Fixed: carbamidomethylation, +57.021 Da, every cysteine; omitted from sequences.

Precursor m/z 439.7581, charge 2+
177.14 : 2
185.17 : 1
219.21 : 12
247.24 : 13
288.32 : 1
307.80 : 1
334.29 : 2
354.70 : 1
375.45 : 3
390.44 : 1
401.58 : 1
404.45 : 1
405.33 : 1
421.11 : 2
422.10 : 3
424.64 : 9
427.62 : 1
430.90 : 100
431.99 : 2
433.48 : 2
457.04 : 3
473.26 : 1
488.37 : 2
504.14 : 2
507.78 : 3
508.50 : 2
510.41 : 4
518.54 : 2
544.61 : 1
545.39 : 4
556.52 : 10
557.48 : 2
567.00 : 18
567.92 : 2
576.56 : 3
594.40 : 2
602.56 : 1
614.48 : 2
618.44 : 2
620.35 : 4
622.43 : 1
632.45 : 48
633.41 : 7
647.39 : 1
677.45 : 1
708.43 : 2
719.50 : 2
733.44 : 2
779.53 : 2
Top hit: VFSGSILR
Estimated confidence: confident, 99%
Modified residues: none; Calculated monoisotopic mass: 877.5022 Da; Precursor mass error: -0.6 ppm; Intensity explained: 62%; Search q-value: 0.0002; Protein match: Fibropellin-1 (A0A8W8JHD7); Position in protein: 2654-2661; Order not shown by the fragments: V1-F2, G4-R8
Peak annotations: 545.39 y5 | 632.45 y6 | 247.24 b2 | 219.21 a2 | 430.90 precursor-H2O(2+) | 633.41 y6 iso1

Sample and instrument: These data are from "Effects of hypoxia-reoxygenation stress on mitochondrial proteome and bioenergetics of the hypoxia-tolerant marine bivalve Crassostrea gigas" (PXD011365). The sample analysed here came from Magallana gigas. Experimental condition: material: gill mitochondria; extract: phosphoprotein-enriched mitochondrial proteins. The digestion used trypsin. MS2 resolution: low (0.5 m/z tolerance).